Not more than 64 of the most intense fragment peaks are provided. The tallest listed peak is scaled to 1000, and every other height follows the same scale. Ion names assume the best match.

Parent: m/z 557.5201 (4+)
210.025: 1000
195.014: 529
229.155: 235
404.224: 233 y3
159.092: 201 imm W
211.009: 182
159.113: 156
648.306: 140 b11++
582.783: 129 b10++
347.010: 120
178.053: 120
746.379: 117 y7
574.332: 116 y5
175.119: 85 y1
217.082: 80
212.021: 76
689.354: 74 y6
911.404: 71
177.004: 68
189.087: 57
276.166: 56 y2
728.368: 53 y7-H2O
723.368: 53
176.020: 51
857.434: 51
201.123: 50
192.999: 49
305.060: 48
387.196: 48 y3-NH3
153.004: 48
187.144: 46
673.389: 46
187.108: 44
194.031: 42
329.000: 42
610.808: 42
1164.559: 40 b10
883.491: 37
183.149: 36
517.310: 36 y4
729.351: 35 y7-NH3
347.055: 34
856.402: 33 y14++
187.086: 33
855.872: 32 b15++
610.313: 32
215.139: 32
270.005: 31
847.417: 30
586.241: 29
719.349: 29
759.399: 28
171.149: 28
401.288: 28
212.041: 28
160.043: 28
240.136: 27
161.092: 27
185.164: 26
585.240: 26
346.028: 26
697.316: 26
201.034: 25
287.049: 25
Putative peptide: KAQTSTDRFEMWGDGLQTR
Match probability: 99%
Elemental formula: C94H147N29O32S
Monoisotopic mass: 2226.0488 Da
Bond coverage: 10 of 18
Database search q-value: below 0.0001
Protein: GDP-mannose 3,5-epimerase (At5g28840, Q93VR3)

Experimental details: The sample was prepared from Arabidopsis thaliana. The sample: material: seedlings, GFP immunoprecipitate. Proteins were cut into peptides with trypsin. Instrument used: Q Exactive Plus.